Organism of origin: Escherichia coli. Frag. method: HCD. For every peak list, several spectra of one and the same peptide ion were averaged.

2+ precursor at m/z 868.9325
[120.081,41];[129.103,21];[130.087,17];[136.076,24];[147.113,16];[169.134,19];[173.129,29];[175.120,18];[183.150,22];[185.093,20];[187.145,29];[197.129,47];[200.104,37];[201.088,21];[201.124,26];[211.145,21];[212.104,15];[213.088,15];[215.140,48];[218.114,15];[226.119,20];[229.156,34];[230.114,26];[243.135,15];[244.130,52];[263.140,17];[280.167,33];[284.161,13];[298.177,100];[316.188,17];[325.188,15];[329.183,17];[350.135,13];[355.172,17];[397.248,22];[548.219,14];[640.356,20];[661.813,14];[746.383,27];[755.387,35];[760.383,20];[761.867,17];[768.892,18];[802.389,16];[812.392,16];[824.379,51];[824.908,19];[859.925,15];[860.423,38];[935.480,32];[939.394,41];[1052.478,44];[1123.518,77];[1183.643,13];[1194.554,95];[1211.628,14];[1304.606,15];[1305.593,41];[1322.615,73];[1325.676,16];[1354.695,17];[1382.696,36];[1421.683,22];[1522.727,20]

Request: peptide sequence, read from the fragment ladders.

Given a precursor m/z of 868.9325 and a charge of 2+, the neutral mass equals 1735.850 Da.

The y series is read from the C-terminus and starts from water plus a proton (19.018):
y2 218.114: +199.096 = a gap, perhaps A + Q
y3 355.172: +137.058 = H
y ion 802.389: +447.217 = an unresolved gap
y ion 939.394: +137.005 = D(+21.98)
y ion 1052.478: +113.084 = L/I
y ion 1123.518: +71.040 = A
y ion 1194.554: +71.036 = A
y ion 1322.615: +128.061 = Q
y ion 1421.683: +99.068 = V
y ion 1522.727: +101.044 = T
The whole peptide (MH+) lies 214.13 above the last y ion, matching a gap, perhaps L/I + T

b series | from N-terminus | start H+ (1.007):
b2 215.140: +214.133 = a gap, perhaps L/I + T
b3 316.188: +101.048 = T
b ion 935.480: +619.292 = an unresolved gap
b ion 1211.628: +276.148 = a gap, perhaps L/I + Y
b ion 1325.676: +114.048 = N
b ion 1382.696: +57.020 = G
Subtract the last b ion from the whole peptide (MH+, less water): 336.15 = an unresolved gap

What the steps support is [gap 214.133]TVQAALD(na)[gap 276.148]NGH[gap 199.096]; they leave the rest open. L is written for L/I.

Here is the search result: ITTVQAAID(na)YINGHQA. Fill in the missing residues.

- IT: calculated 214.132, observed 214.133
- YI: calculated 276.147, observed 276.148
- QA: calculated 199.096, observed 199.096
Its calculated mass is 1735.851 Da, and the precursor gives 1735.850.

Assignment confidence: 99%
Annotated peaks: 298.177 (b3-H2O), 1194.554 (y11), 1123.518 (y10), 1322.615 (y12), 215.140 (b2), 197.129 (b2-H2O), 1052.478 (y9), 1305.593 (y12-NH3), 939.394 (y8), 860.423 (parent-NH3²⁺), 200.104 (y2-H2O), 1382.696 (b13), 935.480 (b9), 173.129 (int TV-CO), 187.145 (a2), 201.124 (int TV), 136.076 (Imm-Y), 1421.683 (y13), 397.248 (b4-H2O), 201.088 (y2-NH3), 1522.727 (y14), 760.383 (b14²⁺), 1354.695 (a13), 329.183 (int TVQ), 316.188 (b3), 355.172 (y3), 761.867 (y14²⁺), 1325.676 (b12), 812.392 (y15²⁺), 802.389 (y7), 1304.606 (y12-H2O), 859.925 (parent-H2O²⁺), 218.114 (y2), 661.813 (y12²⁺), 1211.628 (b11), 1183.643 (a11)